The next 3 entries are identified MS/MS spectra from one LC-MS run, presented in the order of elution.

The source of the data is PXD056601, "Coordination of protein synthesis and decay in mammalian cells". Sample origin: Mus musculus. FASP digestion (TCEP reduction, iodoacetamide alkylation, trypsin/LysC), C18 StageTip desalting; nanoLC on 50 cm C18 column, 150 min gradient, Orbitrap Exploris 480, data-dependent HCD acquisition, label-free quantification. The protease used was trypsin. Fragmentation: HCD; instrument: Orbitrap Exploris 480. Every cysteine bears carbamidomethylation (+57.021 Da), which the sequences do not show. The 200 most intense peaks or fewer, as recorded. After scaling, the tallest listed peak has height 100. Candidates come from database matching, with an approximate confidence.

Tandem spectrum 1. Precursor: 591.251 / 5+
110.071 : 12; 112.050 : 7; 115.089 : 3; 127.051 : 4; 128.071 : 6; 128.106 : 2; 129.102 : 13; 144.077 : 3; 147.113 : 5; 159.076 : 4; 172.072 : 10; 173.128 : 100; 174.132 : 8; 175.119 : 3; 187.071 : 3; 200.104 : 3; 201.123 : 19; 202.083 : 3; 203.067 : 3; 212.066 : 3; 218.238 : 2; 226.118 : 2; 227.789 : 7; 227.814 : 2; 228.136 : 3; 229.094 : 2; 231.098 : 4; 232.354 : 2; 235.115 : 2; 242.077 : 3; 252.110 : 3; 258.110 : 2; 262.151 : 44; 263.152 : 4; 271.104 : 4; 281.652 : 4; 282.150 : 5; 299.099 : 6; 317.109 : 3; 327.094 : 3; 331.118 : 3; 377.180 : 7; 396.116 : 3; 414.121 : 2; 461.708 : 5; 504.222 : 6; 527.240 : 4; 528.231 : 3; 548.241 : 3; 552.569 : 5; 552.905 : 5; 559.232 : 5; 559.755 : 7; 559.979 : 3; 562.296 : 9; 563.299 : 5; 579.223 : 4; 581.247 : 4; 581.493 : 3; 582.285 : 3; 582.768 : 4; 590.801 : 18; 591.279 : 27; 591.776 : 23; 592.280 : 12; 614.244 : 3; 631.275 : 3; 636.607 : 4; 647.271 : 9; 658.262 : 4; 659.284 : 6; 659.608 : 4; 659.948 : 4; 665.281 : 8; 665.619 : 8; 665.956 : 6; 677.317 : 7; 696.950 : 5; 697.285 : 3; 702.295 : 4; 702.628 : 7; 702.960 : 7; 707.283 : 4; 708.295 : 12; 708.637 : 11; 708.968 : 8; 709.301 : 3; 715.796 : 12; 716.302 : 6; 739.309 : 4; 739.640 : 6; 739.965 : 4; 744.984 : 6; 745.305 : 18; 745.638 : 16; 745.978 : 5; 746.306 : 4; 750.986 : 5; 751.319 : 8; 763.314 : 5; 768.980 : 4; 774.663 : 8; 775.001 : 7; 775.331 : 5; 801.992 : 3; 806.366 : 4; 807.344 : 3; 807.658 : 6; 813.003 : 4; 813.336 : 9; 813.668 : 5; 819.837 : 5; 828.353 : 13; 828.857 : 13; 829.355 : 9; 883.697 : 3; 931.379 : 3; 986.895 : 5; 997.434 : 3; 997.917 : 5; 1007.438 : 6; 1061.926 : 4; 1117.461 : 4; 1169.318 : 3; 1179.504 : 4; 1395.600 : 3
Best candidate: SLNGGSDAQESNHPQHNGDSNEDGKDSR
Match confidence: confident
Peak labels:
mz,ion
110.071,immonium H
144.077,NG-CO internal
159.076,DA-CO internal
172.072,NG internal
173.128,a2
174.132,a2 isotope
175.119,y1
187.071,DA internal
200.104,AQ internal
201.123,b2
202.083,SN internal
203.067,SD internal
226.118,PQ internal
228.136,LN internal
229.094,NGG internal
252.110,NH internal
258.110,QE internal
262.151,y2
263.152,y2 isotope
281.652,y5^2
299.099,DSN-H2O internal
317.109,DSN internal
377.180,y3
504.222,y9^2
552.569,y15^3
552.905,y15^3 isotope
562.296,y5
563.299,y5 isotope
581.247,y11-H2O^2
614.244,b7-NH3
631.275,b7
647.271,y12^2
665.281,y18^3
665.619,y18^3 isotope
665.956,y18^3 2nd isotope
677.317,y6
702.295,b8
707.283,y13-NH3^2
708.295,y19^3
715.796,y13^2
716.302,y13^2 isotope
750.986,y20^3
751.319,y20^3 isotope
774.663,y21^3
775.001,y21^3 isotope
775.331,y21^3 2nd isotope
806.366,y7
813.003,y22^3
813.336,b9-NH3
819.837,y15-NH3^2
828.353,y15^2
828.857,y15^2 isotope
829.355,y15^2 2nd isotope
997.434,y18^2
1007.438,y9
1061.926,y19^2
1117.461,y20-NH3^2
1179.504,y11

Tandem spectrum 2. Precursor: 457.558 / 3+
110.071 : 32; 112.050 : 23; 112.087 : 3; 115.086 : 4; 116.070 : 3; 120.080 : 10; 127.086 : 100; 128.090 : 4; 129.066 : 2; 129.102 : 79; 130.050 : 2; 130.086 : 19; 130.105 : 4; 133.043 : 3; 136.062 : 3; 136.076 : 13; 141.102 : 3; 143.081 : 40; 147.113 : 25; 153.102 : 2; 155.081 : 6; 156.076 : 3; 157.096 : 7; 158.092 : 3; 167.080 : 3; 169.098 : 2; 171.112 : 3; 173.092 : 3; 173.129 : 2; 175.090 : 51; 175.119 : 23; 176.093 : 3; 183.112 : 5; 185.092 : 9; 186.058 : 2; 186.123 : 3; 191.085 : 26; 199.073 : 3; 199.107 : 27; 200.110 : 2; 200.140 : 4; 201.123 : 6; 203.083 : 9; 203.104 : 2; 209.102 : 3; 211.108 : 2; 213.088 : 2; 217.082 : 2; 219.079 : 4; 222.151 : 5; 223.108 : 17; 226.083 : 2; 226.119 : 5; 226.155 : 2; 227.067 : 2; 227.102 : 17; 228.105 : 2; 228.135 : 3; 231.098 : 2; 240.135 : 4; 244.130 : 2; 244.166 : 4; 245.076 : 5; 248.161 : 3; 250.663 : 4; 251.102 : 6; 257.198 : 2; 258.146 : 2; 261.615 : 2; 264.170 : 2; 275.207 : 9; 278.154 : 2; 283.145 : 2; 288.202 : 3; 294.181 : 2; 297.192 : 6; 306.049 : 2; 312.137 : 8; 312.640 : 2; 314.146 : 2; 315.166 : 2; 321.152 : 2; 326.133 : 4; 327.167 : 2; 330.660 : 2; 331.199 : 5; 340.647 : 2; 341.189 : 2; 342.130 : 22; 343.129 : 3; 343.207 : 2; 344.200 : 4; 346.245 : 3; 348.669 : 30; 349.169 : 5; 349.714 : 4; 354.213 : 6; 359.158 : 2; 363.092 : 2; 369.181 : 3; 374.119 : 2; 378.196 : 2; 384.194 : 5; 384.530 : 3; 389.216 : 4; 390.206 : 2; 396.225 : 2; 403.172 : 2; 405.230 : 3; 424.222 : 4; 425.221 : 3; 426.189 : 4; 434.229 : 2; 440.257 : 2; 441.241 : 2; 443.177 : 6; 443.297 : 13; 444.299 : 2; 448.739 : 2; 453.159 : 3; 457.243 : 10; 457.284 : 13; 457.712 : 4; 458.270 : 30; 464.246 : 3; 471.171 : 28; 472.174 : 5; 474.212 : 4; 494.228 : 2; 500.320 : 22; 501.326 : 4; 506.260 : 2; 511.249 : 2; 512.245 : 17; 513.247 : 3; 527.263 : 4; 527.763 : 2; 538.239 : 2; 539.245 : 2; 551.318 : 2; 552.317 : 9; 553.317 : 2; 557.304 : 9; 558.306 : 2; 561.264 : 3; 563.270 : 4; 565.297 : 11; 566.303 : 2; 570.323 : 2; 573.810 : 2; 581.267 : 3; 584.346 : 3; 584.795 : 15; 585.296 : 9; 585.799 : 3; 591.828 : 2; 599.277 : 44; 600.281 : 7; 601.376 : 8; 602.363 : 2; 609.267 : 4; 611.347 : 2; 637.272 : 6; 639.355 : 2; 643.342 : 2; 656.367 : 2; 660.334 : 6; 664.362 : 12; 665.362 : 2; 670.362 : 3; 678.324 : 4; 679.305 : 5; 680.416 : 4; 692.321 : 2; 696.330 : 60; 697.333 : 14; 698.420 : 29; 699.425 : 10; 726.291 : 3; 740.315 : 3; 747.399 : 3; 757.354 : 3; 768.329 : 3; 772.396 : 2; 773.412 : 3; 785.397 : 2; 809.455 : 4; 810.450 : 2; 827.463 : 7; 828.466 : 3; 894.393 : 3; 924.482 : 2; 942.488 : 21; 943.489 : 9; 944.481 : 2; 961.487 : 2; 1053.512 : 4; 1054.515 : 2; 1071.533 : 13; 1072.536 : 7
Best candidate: AMPEDEPTGPAKK
Match confidence: confident
Peak labels:
mz,ion
129.102,y1-H2O
130.086,y1-NH3
130.105,y1-H2O isotope
147.113,y1
175.090,a2
176.093,a2 isotope
203.083,b2
222.151,y4^2
226.119,GPA internal
250.663,y5^2
257.198,y2-H2O
275.207,y2
297.192,PAK internal
327.167,TGPA internal
342.130,PED internal
346.245,y3
349.714,y7^2
354.213,GPAK internal
374.119,EDE internal
405.230,y8-H2O^2
424.222,PTGPA internal
443.177,DEPT internal
443.297,y4
444.299,y4 isotope
471.171,PEDE internal
472.174,PEDE internal isotope
500.320,y5
501.326,y5 isotope
527.263,y10-H2O^2
527.763,y10-H2O^2 isotope
552.317,PTGPAK internal
553.317,PTGPAK internal isotope
584.346,y6-NH3
584.795,y11^2
585.296,y11^2 isotope
585.799,y11^2 2nd isotope
680.416,y7-H2O
698.420,y7
699.425,y7 isotope
809.455,y8-H2O
827.463,y8
828.466,y8 isotope
924.482,y9-H2O
942.488,y9
943.489,y9 isotope
1053.512,y10-H2O
1054.515,y10-H2O isotope
1071.533,y10
1072.536,y10 isotope

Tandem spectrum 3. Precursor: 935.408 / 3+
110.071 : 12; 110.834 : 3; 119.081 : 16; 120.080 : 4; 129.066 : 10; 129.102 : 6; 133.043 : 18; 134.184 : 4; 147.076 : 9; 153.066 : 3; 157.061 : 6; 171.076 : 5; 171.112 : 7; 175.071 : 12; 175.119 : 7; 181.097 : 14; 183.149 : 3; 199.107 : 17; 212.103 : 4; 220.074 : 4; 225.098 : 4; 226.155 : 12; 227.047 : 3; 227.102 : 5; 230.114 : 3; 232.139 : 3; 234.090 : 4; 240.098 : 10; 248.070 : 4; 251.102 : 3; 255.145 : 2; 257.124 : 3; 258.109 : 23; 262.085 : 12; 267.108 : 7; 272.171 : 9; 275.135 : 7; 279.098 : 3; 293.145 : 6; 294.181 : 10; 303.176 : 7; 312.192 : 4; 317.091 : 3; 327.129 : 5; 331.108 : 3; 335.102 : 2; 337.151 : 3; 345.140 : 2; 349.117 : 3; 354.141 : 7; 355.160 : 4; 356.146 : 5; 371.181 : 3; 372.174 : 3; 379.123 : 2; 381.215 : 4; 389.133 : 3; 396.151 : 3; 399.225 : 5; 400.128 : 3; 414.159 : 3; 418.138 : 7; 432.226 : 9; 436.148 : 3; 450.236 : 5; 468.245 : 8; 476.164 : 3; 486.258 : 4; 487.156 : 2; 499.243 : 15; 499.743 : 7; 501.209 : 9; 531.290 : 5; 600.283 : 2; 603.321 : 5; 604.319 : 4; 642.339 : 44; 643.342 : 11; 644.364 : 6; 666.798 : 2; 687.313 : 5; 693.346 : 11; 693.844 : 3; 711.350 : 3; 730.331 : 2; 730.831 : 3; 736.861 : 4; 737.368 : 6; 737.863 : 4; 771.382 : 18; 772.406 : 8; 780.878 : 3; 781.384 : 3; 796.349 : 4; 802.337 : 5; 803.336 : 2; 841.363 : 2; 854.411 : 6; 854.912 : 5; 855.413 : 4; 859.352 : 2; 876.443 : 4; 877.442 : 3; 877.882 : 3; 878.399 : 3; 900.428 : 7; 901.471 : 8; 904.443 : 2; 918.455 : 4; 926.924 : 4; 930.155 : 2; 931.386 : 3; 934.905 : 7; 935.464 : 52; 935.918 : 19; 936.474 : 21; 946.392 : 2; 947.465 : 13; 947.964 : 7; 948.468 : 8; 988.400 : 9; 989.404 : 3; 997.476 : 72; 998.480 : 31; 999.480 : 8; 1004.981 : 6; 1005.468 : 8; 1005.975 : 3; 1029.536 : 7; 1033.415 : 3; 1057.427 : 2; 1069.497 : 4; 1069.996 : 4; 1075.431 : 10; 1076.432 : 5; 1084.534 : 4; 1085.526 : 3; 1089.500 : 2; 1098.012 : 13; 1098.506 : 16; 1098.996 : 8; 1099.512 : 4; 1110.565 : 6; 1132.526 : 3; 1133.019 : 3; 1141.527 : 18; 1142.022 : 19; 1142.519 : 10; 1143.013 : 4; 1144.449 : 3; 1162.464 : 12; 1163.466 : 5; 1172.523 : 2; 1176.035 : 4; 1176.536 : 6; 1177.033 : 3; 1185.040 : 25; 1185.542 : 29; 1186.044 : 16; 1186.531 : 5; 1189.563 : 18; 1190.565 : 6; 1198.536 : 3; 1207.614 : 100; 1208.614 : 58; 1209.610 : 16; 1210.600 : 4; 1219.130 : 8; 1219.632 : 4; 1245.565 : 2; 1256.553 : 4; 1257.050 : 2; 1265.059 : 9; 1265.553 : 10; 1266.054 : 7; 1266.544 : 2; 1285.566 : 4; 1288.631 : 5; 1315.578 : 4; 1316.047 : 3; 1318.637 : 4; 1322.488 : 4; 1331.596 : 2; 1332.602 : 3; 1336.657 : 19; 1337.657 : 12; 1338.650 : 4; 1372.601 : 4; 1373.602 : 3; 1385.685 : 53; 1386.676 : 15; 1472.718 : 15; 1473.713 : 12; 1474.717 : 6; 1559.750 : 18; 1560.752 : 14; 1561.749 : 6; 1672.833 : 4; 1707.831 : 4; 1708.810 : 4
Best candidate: SSTCSSGEDSVFSHEPLPEEPCLPR
Match confidence: confident
Peak labels:
mz,ion
110.071,immonium H
120.080,immonium F
133.043,immonium C(cam)
147.076,a2
157.061,b2-H2O
175.071,b2
175.119,y1
199.107,EP-CO internal
220.074,CS-CO internal
225.098,SH internal
227.102,EP internal
234.090,TC-CO internal
248.070,CS internal
255.145,y2-NH3
258.109,b3-H2O
262.085,TC internal
267.108,HE internal
272.171,y2
317.091,CSS-H2O internal
331.108,STC-H2O internal
335.102,CSS internal
349.117,STC internal
354.141,SHE internal
356.146,PEE internal
389.133,SGED internal
418.138,b4-H2O
436.148,b4
499.243,y8^2
499.743,y8^2 isotope
501.209,FSHE internal
642.339,y5
643.342,y5 isotope
737.368,y12^2
737.863,y12^2 isotope
771.382,y6
780.878,y13^2
781.384,y13^2 isotope
854.411,y14^2
854.912,y14^2 isotope
855.413,y14^2 2nd isotope
900.428,y7
947.465,y16^2
947.964,y16^2 isotope
948.468,y16^2 2nd isotope
997.476,y8
998.480,y8 isotope
999.480,y8 2nd isotope
1004.981,y17^2
1069.497,y18^2
1069.996,y18^2 isotope
1089.500,y19-NH3^2
1098.012,y19^2
1098.506,y19^2 isotope
1110.565,y9
1132.526,y20-H2O^2
1133.019,y20-H2O^2 isotope
1141.527,y20^2
1142.022,y20^2 isotope
1142.519,y20^2 2nd isotope
1143.013,y20^2 3rd isotope
1176.035,y21-H2O^2
1176.536,y21-H2O^2 isotope
1177.033,y21-H2O^2 2nd isotope
1185.040,y21^2
1185.542,y21^2 isotope
1186.044,y21^2 2nd isotope
1207.614,y10
1208.614,y10 isotope
1209.610,y10 2nd isotope
1256.553,y22-NH3^2
1257.050,y22-NH3^2 isotope
1265.059,y22^2
1265.553,y22^2 isotope
1266.054,y22^2 2nd isotope
1318.637,y11-H2O
1336.657,y11
1337.657,y11 isotope
1338.650,y11 2nd isotope
1707.831,y14